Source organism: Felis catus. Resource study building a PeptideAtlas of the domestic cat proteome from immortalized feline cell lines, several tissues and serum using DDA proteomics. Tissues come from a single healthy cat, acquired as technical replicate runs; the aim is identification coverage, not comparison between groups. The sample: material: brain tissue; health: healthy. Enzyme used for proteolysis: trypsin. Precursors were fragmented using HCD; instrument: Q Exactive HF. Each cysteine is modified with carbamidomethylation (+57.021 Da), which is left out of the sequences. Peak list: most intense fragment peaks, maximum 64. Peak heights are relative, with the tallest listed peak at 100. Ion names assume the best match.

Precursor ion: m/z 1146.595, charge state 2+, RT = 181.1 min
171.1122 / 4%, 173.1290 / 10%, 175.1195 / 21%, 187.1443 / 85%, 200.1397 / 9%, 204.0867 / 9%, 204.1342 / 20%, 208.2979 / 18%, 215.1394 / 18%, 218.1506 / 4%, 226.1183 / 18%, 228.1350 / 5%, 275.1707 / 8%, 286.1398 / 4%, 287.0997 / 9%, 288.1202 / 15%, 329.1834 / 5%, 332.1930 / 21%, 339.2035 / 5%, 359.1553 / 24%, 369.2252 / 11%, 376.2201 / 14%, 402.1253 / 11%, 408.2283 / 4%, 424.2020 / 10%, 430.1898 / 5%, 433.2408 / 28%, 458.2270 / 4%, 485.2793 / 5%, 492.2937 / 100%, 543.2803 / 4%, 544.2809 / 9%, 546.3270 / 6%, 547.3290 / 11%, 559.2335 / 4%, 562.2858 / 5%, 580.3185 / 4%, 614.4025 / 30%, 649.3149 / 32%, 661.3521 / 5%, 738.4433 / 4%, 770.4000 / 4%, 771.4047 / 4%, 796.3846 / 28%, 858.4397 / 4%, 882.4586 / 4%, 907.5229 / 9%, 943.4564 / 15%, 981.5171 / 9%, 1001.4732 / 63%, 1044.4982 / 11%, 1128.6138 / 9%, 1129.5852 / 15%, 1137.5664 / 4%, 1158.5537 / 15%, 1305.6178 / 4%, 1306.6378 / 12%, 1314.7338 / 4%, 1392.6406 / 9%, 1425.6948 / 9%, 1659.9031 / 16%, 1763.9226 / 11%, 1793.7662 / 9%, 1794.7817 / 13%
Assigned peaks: 218.1506 = y2; 376.2201 = y4; 1425.6948 = y13; 1763.9226 = y16; 882.4586 = y16 2+; 288.1202 = b3; 359.1553 = b4; 458.2270 = b5; 200.1397 = y2-H2O; 1137.5664 = parent-H2O 2+
Peptide candidates:
* ATDAVAPQLSLANCYEVLSAAK [highly likely]
Mods: only the fixed ones
Formula: C99H162N26O34S
Theoretical neutral mass: 2291.1467 Da
Protein match: BTB domain-containing protein (KBTBD11, A0ABI7VX12)
Order taken from the database: A1-D3, P7-L9, S10-L18, S19-A20, A21-K22